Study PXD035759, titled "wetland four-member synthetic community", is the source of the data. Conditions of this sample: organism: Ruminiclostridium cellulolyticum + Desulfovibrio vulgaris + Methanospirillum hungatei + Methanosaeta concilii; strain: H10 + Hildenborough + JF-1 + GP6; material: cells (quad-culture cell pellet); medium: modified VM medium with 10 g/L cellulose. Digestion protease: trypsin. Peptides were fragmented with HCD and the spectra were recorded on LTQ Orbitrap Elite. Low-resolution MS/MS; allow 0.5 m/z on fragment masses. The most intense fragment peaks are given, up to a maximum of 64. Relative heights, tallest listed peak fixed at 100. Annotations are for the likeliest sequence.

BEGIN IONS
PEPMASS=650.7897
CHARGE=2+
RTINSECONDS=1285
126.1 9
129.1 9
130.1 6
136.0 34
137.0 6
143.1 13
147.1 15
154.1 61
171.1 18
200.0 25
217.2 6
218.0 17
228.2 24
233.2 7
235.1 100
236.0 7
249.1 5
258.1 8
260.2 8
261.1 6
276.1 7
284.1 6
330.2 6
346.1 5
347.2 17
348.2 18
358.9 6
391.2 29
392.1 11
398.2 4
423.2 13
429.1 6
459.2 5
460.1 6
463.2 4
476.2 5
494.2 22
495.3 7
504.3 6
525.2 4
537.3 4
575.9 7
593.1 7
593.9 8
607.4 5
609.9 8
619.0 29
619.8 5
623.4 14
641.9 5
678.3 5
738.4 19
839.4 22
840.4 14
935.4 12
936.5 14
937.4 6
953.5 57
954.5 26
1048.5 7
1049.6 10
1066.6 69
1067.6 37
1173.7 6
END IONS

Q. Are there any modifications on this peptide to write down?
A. Yes, the peptide carries oxidation on M2.

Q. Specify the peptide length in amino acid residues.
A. Residues: 11.

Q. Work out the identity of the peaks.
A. 147.1 [y1], 276.1 [y2], 347.2 [y3], 494.2 [y4], 623.4 [y5], 738.4 [y6], 839.4 [y7], 953.5 [y8], 1066.6 [y9], 607.4 [y10++], 235.1 [b2], 348.2 [b3], 678.3 [b6], 129.1 [y1-H2O], 258.1 [y2-H2O], 476.2 [y4-H2O], 935.4 [y8-H2O], 1048.5 [y9-H2O], 1049.6 [y9-NH3], 217.2 [b2-H2O], 936.5 [b8-H2O or y8-NH3], 641.9 [prec-H2O++], 495.3 [y4 isotope], 840.4 [y7 isotope], 1067.6 [y9 isotope]

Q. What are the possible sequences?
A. SM(ox)INTDEFAEK
Confidence in the match: confident
Not ruled out: -

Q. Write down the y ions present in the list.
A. y1, y2, y3, y4, y5, y6, y7, y8, y9 and y10.

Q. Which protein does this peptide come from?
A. Septum formation initiator (Ccel_3081, B8I047, Ruminiclostridium cellulolyticum), residues 61 to 71.